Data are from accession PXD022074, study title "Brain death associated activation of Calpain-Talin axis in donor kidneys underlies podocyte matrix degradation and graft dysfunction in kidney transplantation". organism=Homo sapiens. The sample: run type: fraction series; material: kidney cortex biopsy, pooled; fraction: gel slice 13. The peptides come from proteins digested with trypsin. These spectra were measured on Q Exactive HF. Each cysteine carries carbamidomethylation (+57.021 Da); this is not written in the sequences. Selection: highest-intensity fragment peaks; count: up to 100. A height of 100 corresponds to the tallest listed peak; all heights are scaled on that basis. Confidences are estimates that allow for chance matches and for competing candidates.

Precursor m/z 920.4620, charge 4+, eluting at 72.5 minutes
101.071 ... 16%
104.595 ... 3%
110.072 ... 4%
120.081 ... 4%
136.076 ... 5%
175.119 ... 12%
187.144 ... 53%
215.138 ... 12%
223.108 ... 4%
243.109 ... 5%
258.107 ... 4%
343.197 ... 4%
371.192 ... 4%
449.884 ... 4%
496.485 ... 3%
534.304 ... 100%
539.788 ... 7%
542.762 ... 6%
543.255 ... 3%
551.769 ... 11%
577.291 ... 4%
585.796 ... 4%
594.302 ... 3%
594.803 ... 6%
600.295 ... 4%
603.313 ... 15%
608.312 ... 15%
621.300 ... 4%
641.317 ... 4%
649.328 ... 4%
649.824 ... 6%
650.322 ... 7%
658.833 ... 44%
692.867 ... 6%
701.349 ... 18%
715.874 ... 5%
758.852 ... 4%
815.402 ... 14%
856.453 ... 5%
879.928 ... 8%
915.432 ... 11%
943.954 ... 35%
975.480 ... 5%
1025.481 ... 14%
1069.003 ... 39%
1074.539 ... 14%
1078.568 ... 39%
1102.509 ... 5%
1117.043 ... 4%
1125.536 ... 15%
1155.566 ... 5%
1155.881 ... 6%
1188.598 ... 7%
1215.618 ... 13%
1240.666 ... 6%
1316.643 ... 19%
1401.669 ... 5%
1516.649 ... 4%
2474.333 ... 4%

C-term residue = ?
Arginine (R)

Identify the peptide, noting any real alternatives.
TIQELDRFANQILSYGAELDADHPGFKDPVYR, probability 0.99

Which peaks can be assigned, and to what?
- y1, 175.119
- y4, 534.304
- y5, 649.328
- y9, 1078.568
- y9++, 539.788
- y10, 1215.618
- y10++, 608.312
- y12, 1401.669
- y12++, 701.349
- y13++, 758.852
- y14++, 815.402
- y15++, 879.928
- y16++, 915.432
- y17++, 943.954
- y18++, 1025.481
- y19++, 1069.003
- y20++, 1125.536
- y30+++, 1155.566
- b2, 215.138
- b3, 343.197
- b7, 856.453
- b9, 1074.539
- b10, 1188.598
- b10++, 594.803
- b11, 1316.643
- b11++, 658.833
- y20-NH3++, 1117.043
- b10-H2O++, 585.796
- b11-H2O++, 649.824
- b11-NH3++, 650.322
- a2, 187.144
- int NQ, 243.109
- int QE, 258.107
- int IQE, 371.192
- immonium Q, 101.071
- immonium H, 110.072
- immonium F, 120.081
- immonium Y, 136.076